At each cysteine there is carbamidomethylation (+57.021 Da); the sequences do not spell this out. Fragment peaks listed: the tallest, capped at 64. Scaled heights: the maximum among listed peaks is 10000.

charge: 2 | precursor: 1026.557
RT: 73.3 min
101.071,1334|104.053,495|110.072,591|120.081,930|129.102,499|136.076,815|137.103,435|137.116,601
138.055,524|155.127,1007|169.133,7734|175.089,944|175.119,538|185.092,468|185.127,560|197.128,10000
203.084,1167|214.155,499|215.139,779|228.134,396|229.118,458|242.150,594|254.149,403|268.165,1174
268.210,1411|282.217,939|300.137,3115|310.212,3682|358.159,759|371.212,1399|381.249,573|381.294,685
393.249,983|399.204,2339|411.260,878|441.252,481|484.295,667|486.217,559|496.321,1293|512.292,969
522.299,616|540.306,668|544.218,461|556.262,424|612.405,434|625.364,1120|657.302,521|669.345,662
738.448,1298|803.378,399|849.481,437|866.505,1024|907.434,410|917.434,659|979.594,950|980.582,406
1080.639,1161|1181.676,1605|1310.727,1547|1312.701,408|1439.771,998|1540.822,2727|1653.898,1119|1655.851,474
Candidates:
- MAPVITEETTLQLEDIIK(+8.01), probability 99%
Modified residues: a heavy SILAC label on K18; Molecular formula: C84[13C]6H154N18[15N]2O31S; Monoisotopic mass: 2051.0952 Da; Matched intensity: 53%; Bond coverage: 16 of 17; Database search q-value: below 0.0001; From protein: U3 small nucleolar ribonucleoprotein protein MPP10 (MPHOSPH10, O00566); Observed mass: 2051.099 Da; Order not fixed by the main ion series: M1-A2
Fragment assignments:
| m/z | ion |
|---|---|
| 101.071 | Q immonium |
| 104.053 | M immonium |
| 137.116 | y1-H2O |
| 155.127 | y1 |
| 175.089 | a2 |
| 203.084 | b2 |
| 268.165 | int APV |
| 268.210 | y2 |
| 300.137 | b3 |
| 310.212 | int PVI |
| 358.159 | int LED |
| 371.212 | a4 |
| 381.249 | int APVI |
| 381.294 | y3 |
| 399.204 | b4 |
| 411.260 | int PVIT |
| 484.295 | a5 |
| 486.217 | int QLED |
| 496.321 | y4 |
| 512.292 | b5 |
| 625.364 | y5 |
| 669.345 | int PVITEE |
| 738.448 | y6 |
| 849.481 | y7-NH3 |
| 866.505 | y7 |
| 979.594 | y8 |
| 1080.639 | y9 |
| 1181.676 | y10 |
| 1310.727 | y11 |
| 1439.771 | y12 |
| 1540.822 | y13 |
| 1653.898 | y14 |

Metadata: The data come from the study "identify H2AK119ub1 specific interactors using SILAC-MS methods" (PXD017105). Origin (species): Homo sapiens. The peptides result from digestion with trypsin. Fragmentation was carried out by HCD, with Q Exactive as the instrument.